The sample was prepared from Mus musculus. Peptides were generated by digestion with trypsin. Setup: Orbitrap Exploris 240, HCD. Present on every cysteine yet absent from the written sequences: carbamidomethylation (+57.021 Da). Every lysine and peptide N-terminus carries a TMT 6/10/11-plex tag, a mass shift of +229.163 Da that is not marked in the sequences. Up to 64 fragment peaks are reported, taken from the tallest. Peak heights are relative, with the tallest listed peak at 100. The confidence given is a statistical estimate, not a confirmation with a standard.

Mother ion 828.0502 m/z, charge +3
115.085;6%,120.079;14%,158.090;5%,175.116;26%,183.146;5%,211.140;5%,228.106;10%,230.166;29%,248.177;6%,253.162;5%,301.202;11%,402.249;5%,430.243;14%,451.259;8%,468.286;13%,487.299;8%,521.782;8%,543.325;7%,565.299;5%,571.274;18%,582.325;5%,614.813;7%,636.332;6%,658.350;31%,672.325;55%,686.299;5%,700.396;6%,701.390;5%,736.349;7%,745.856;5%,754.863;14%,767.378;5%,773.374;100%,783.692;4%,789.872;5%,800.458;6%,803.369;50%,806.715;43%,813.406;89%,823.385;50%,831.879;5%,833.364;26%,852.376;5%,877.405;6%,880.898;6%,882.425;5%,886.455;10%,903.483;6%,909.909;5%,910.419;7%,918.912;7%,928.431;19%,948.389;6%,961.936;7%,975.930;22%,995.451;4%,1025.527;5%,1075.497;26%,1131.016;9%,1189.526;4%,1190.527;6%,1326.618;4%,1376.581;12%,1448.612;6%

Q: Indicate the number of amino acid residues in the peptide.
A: It contains 20 residues.

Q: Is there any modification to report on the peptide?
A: Yes. Modification entry: deamidation on N12 and oxidation on M19.

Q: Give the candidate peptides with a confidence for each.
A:
* AELDDLRGEDFN[Deamidated]GSSNPLM[Oxidation]R 0.95

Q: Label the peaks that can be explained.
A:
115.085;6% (n/a),120.079;14% (imm F),158.090;5% (y1-NH3),175.116;26% (y1),183.146;5% (internal PL-CO),211.140;5% (internal PL),228.106;10% (n/a),230.166;29% (cleaved tag),248.177;6% (n/a),253.162;5% (n/a),301.202;11% (b1),402.249;5% (a2),430.243;14% (b2),451.259;8% (n/a),468.286;13% (y4-CH4SO),487.299;8% (n/a),521.782;8% (b7(2+)),543.325;7% (b3),565.299;5% (n/a),571.274;18% (n/a),582.325;5% (y5-CH4SO),614.813;7% (b9(2+)),636.332;6% (n/a),658.350;31% (b4),672.325;55% (b10(2+)),686.299;5% (n/a),700.396;6% (n/a),701.390;5% (n/a),736.349;7% (n/a),745.856;5% (b11(2+)),754.863;14% (n/a),767.378;5% (n/a),773.374;100% (b5),783.692;4% (n/a),789.872;5% (n/a),800.458;6% (n/a),803.369;50% (b12(2+)),806.715;43% (parent-CH4SO(3+)),813.406;89% (y8-CH4SO),823.385;50% (n/a),831.879;5% (b13(2+)),833.364;26% (n/a),852.376;5% (n/a),877.405;6% (y8),880.898;6% (n/a),882.425;5% (n/a),886.455;10% (b6),903.483;6% (n/a),909.909;5% (b15-H2O(2+)),910.419;7% (b15-H2O(2+) 13C),918.912;7% (b15(2+)),928.431;19% (y9-CH4SO),948.389;6% (n/a),961.936;7% (n/a),975.930;22% (b16(2+)),995.451;4% (n/a),1025.527;5% (b7-NH3),1075.497;26% (y10-CH4SO),1131.016;9% (n/a),1189.526;4% (n/a),1190.527;6% (y11-CH4SO),1326.618;4% (b10-NH3),1376.581;12% (y13-CH4SO),1448.612;6% (n/a)

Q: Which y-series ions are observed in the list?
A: y1 and y8.

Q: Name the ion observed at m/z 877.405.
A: The peak at m/z 877.405 is assigned to y8, which represents the last 8 residues (GSSNPLMR), charge 1+.